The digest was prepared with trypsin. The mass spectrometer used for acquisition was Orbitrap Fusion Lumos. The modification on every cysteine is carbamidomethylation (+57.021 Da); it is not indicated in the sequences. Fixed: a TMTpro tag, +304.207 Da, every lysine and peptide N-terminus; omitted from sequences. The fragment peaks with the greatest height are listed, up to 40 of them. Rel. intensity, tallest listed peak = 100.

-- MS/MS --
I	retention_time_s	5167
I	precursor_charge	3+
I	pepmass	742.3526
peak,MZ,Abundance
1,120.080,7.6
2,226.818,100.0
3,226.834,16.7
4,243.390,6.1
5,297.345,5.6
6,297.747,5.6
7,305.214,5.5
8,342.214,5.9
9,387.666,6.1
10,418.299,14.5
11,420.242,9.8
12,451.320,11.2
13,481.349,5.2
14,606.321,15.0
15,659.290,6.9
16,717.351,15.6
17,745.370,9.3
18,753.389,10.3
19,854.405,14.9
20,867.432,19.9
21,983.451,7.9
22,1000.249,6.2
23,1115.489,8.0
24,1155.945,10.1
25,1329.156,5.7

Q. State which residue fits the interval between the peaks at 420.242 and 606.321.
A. Delta = 186.079; match: tryptophan (W) (residue mass 186.079).

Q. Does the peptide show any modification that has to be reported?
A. Yes, it is modified: deamidation on N1.

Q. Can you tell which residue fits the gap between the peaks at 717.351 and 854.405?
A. Delta = 137.054; match: histidine (H) (residue mass 137.059).

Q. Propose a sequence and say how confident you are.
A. N[+0.9840]WFNLMMEHQDDLAR (prob. 0.99)

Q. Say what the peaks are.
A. 867.432 = b4, 717.351 = y6, 606.321 = b2, 854.405 = y7, 753.389 = b3, 420.242 = b1, 983.451 = y8, 120.080 = immonium F, 342.214 = y3-NH3, 305.214 = whole tag

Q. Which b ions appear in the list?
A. b1, b2, b3 and b4.

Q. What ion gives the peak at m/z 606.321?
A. Ion: b2. m/z: 606.321. Corresponds to the first 2 residues (NW), charge 1+.